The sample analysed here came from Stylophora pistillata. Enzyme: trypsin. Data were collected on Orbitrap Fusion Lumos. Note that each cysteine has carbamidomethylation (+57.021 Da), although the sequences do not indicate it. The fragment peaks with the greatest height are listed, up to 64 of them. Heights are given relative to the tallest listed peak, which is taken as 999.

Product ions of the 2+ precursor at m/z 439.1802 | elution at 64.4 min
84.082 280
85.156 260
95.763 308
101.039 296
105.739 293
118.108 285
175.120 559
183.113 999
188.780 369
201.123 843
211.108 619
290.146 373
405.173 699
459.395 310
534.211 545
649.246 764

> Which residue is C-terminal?
Arginine, i.e. R.

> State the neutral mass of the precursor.
The neutral mass is 876.346 Da, from (m/z − 1.00728) × 2.

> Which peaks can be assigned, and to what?
y1 at 175.120; y2 at 290.146; y3 at 405.173; y4 at 534.211; y5 at 649.246; b2-H2O at 211.108; a2 at 201.123

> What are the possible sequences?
{"EVDEDDR": 0.99}

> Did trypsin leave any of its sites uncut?
No missed cleavages.

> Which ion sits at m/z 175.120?
m/z 175.120 is labelled y1, which refers to the last residue (R), charge 1+.